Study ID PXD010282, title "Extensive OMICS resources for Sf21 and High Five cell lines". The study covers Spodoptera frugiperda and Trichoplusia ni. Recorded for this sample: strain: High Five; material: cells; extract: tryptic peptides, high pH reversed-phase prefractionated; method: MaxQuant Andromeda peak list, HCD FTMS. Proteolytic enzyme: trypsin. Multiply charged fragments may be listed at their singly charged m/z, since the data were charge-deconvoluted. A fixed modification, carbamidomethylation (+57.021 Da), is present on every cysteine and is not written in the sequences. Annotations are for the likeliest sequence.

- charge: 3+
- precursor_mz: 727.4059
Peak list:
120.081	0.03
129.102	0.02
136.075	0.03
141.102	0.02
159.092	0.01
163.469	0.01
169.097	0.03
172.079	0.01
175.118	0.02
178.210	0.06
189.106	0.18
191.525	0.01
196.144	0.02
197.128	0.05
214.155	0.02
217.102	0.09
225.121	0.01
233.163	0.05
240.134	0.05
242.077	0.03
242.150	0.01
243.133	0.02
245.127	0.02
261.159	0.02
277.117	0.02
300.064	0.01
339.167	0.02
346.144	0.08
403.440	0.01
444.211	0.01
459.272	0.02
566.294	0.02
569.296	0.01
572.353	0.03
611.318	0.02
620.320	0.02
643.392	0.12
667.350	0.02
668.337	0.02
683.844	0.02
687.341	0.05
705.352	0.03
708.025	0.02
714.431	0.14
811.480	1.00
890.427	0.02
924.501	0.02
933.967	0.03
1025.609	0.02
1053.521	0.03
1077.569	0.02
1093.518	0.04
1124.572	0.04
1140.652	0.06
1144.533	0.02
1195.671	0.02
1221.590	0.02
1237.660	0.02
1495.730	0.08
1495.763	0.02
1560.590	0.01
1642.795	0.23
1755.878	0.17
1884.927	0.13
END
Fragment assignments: y1 175.118, y4 459.272, y5 572.353, y6 643.392, y7 714.431, y8 811.480, y10 1025.609, y11 1140.652, b2 242.150, b2-NH3 225.121, b3-NH3 339.167, b5-H2O 566.294, b6-H2O 667.350, b6-NH3 668.337, b10-H2O²⁺ 569.296, b11-NH3²⁺ 620.320, a2 214.155, internal-PA-CO 141.102, internal-PA 169.097, internal-PAA 240.134, internal-NLDT 444.211
Possible peptides:
#1 QLNLDTNKIDTIPAALGNLR - 90%
Mods: none; Mass error: -0.1 ppm; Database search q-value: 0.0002; Precursor neutral mass: 2179.196 Da; Residues the ladder does not order: Q1-L2, N3-I9, T11-I12, G17-L19